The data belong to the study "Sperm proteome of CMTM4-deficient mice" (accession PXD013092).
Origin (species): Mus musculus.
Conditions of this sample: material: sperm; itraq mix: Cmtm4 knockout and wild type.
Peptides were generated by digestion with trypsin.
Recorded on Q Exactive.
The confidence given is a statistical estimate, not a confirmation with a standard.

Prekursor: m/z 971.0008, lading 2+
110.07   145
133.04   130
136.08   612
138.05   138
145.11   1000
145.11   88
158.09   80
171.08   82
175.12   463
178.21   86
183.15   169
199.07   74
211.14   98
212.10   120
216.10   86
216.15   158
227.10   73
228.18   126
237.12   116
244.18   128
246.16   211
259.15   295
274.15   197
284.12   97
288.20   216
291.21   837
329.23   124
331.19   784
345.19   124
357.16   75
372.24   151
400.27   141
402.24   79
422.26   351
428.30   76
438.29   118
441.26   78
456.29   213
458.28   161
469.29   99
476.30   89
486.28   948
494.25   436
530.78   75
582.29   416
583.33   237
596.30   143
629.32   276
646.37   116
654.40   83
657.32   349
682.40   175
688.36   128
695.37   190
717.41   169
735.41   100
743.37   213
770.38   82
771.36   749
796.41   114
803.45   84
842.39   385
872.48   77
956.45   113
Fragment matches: 175.12 is y1 | 274.15 is b1 | 803.45 is b4 | 530.78 is b6++ | 596.30 is b7++ | 688.36 is b9++ | 158.09 is y1-NH3 | 246.16 is a1 | 136.08 is imm. Y | 145.11 is cleaved tag
Hits:
- (itraq4)-EQEK(itraq4)EQMLAYLDR	0.90
PTMs: an iTRAQ 4-plex tag on the N-terminus and an iTRAQ 4-plex tag on K4; Elemental formula: C78[13C]6H137N21[15N]2O27S; Theoretical neutral mass: 1939.9917 Da; Precursor mass error: -2.4 ppm; Intensity explained: 21%; Cleavages seen: 6 of 12; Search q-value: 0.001; Source protein: Cilia- and flagella-associated protein 45 (Cfap45, Q9D9U9); Order not shown by the fragments: Q2-K4, E5-Q6, L8-A9, Y10-D12